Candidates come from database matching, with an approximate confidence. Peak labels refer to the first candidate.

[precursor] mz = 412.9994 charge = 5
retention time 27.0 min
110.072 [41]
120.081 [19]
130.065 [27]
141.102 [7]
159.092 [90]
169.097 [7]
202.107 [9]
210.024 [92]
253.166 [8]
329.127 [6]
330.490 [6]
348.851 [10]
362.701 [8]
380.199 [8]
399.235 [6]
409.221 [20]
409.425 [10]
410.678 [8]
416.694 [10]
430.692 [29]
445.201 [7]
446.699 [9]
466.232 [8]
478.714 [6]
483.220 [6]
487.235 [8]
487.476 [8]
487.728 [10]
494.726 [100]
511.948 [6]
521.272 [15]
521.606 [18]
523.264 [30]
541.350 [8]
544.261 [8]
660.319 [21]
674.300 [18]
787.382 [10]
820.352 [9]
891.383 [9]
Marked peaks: 494.726 [y8++], 159.092 [imm W], 110.072 [imm H], 523.264 [y4], 660.319 [y5], 120.081 [imm F], 787.382 [b7], 891.383 [y7], 820.352 [y6], 487.235 [b8++], 410.678 [y6++], 544.261 [y9++], 141.102 [int. PA-CO], 169.097 [int. PA], 329.127 [int. PAC(cam)]
Rank 1: LGLHDNHWVPAC(cam)HSFNR selected as M+1 90%
Modifications: carbamidomethylation on C12
Elemental formula: C91H130N30O24S
Calculated monoisotopic mass: 2058.9595 Da
Bond coverage: 7 of 16
Precursor neutral mass: 2059.961 Da (M+1 peak)
Residues the ladder does not order: L1-H7, S14-R17

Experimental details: Sample species: Homo sapiens. The sample: strain: U2OS; material: cells; method: Q Exactive HF; fraction: F6. Enzymatic digestion was performed using trypsin. Precursor fragmentation: HCD.